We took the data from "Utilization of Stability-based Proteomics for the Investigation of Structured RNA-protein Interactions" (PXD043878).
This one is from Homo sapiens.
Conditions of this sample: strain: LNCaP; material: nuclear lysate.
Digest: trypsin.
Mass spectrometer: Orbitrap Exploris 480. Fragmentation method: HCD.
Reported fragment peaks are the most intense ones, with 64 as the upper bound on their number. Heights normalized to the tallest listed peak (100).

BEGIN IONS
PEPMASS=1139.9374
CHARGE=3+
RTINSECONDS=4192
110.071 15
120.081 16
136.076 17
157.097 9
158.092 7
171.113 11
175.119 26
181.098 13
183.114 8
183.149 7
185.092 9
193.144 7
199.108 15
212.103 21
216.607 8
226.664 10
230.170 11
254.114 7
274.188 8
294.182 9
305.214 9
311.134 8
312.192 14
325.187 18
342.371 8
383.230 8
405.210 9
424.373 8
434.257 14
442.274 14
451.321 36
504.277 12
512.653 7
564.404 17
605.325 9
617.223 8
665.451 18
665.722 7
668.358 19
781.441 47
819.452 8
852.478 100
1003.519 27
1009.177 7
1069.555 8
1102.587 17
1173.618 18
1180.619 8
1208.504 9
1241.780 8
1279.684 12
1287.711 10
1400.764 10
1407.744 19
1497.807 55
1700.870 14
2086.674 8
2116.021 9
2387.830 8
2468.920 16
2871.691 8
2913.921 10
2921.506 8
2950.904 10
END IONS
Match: [TMTpro]-ESFLAPSSGVQPTLAMPNIAVGQNVTVTER
Probability correct: 99%
Mods: a TMTpro tag on the N-terminus
Molecular formula: C143[13C]7H246N38[15N]2O48S
Mass error: -0.9 ppm
Bonds covered: 15 of 29
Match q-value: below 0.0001
Taxon: Homo sapiens
Neutral mass: 3416.790 Da
What each peak is: 120.081 F immonium; 157.097 GV internal; 158.092 y1-NH3; 171.113 AV internal; 175.119 y1; 181.098 PT-H2O internal; 185.092 PS internal; 199.108 PT internal; 212.103 PN internal; 294.182 PTL-H2O internal; 305.214 intact tag; 312.192 PTL internal; 325.187 VQP internal; 383.230 PTLA internal; 405.210 y3; 434.257 b1; 504.277 y4; 605.325 y5; 668.358 b3; 781.441 b4; 852.478 b5; 1003.519 y9; 1102.587 y10; 1173.618 y11; 1180.619 b9; 1279.684 b10; 1407.744 b11; 1497.807 y14